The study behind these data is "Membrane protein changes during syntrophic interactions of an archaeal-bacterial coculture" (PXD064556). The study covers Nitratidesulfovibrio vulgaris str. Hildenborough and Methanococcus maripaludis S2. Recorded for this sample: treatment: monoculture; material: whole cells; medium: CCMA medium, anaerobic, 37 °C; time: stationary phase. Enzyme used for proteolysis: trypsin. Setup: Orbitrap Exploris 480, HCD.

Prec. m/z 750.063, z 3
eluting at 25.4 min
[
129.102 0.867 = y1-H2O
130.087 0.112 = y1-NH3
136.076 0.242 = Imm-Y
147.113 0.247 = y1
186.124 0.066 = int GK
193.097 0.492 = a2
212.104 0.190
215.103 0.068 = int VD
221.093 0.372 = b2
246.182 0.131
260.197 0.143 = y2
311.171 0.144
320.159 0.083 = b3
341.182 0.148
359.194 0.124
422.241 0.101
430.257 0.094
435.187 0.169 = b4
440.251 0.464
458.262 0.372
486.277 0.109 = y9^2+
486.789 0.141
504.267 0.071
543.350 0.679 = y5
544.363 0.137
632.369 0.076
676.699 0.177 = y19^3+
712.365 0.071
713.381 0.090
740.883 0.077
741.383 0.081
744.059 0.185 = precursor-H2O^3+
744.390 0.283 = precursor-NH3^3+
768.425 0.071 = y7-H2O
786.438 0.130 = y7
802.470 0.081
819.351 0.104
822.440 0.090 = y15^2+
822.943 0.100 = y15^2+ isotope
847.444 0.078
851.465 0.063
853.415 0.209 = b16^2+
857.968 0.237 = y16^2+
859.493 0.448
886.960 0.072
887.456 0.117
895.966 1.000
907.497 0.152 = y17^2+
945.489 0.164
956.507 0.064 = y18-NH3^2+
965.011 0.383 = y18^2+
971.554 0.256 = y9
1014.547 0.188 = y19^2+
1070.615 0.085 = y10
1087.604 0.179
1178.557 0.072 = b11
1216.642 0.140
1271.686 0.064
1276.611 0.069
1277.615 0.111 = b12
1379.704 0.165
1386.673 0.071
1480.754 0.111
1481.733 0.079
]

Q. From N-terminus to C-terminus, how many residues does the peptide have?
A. 21 amino acid residues.

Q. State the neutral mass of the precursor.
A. 2247.167 Da, from (m/z − 1.00728) × 3.

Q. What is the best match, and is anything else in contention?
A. GYVDVANKMEAVGKQDPSVIK (confidence 99%)
Probably mixed in: ETKVPNVTYEDIGGLKEEVK (3+), giving y2 246.18, b3 359.19, b4 458.26, y4 504.27, y7 802.47, y8 859.49, y10 1087.60, y11 1216.64, b11 1276.61, y12 1379.70, y13 1480.75